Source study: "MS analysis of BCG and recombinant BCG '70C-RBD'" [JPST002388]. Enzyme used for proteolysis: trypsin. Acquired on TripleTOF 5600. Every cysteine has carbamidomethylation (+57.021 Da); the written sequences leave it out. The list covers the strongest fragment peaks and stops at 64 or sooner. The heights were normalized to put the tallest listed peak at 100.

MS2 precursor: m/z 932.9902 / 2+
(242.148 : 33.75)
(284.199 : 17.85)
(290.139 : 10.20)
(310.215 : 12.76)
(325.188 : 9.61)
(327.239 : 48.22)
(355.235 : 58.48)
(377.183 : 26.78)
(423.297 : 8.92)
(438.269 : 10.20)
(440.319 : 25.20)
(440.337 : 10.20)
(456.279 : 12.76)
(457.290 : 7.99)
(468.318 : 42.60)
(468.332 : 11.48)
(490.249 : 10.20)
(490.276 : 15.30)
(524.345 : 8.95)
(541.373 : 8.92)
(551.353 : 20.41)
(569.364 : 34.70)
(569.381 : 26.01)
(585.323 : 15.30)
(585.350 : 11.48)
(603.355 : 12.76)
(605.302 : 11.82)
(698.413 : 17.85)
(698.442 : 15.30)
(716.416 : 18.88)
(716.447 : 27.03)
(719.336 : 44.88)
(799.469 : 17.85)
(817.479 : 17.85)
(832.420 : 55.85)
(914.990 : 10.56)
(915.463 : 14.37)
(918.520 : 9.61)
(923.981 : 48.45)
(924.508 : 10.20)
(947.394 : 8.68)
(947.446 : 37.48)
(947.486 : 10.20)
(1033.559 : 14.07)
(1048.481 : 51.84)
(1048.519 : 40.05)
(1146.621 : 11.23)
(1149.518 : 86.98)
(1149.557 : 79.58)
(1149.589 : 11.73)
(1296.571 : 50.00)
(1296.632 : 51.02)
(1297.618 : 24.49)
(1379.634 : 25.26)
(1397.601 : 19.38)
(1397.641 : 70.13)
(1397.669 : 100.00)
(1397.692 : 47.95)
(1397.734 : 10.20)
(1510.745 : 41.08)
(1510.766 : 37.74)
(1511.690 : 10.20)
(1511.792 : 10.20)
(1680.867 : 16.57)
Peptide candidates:
1. ALGLLTFTTDLNDLSDR (0.99)
Mods: none | Formula: C81H133N21O29 | Calculated monoisotopic mass: 1863.9578 Da | Precursor mass error: +4.3 ppm | Intensity explained: 55% | Backbone bonds with an ion: 11 of 16 | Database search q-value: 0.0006 | Order not fixed by the main ion series: A1-L2, N12-L14, S15-R17
Peak labels:
| m/z | ion |
|---|---|
| 377.183 | y3 |
| 719.336 | y6 |
| 832.420 | y7 |
| 947.446 | y8 |
| 1048.481 | y9 |
| 1149.557 | y10 |
| 1296.632 | y11 |
| 1397.641 | y12 |
| 1510.745 | y13 |
| 1680.867 | y15 |
| 242.148 | b3 |
| 355.235 | b4 |
| 468.318 | b5 |
| 569.364 | b6 |
| 716.447 | b7 |
| 817.479 | b8 |
| 918.520 | b9 |
| 1033.559 | b10 |
| 1146.621 | b11 |
| 1379.634 | y12-18 |
| 551.353 | b6-18 |
| 698.413 | b7-18 |
| 799.469 | b8-18 |
| 327.239 | a4 |
| 541.373 | a6 |
| 923.981 | precursor-18^2+ |
| 284.199 | int(LGL) |